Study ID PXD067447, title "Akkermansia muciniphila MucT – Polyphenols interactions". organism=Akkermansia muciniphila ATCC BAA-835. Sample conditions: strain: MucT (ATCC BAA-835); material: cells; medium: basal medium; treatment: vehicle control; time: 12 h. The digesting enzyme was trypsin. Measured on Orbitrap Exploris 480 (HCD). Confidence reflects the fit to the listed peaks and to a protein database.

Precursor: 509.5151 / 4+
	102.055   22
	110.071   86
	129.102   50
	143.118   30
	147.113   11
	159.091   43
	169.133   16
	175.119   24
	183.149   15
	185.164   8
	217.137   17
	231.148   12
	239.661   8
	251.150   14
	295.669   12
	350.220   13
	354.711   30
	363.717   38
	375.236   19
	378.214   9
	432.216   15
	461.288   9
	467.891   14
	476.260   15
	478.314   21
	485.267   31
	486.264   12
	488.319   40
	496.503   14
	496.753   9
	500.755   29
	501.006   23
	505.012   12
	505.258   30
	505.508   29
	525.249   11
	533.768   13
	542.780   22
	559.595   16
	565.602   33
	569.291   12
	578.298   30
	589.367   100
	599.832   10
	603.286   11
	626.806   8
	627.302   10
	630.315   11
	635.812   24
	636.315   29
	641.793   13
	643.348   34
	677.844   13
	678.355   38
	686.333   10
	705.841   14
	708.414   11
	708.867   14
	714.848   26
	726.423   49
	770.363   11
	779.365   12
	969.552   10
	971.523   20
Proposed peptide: KVIHEGTDADGWHTLTVR [0.99]
Chemical formula: C89H139N27O28; Error: +1.5 ppm; Explained intensity: 68%; Backbone bonds with an ion: 14 of 17; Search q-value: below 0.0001; Source protein: ABC transporter related (Amuc_0003, B2UL61); Residues: 251-268; Measured neutral mass: 2034.031 Da; Stretches of unproven order: V2-I3, G11-W12, T16-V17
Fragment annotation:
mz,ion
175.119,y1 +R
375.236,y3 +TV
488.319,y4 +L
589.367,y5 +T
726.423,y6 +H
363.717,y6++
485.267,y8++ +GW
542.780,y9++ +D
578.298,y10++ +A
635.812,y11++ +D
686.333,y12++ +T
714.848,y13++ +G
779.365,y14++ +E
565.602,y15+++ +H
636.315,y17+++ +VI
478.314,b4
239.661,b4++
533.768,b10++
708.414,y6-H2O
354.711,y6-H2O++
476.260,y8-H2O++
569.291,y10-H2O++
626.806,y11-H2O++
627.302,y11-NH3++
705.841,y13-H2O++
770.363,y14-H2O++
461.288,b4-NH3
231.148,b4-NH3++
295.669,b5-NH3++
432.216,b8-NH3++
525.249,b10-NH3++
505.012,precursor-H2O++++
505.258,precursor-NH3++++
251.150,internal IH
350.220,internal VIH
102.055,Imm-E
110.071,Imm-H
159.091,Imm-W
505.508,precursor-NH3++++ iso1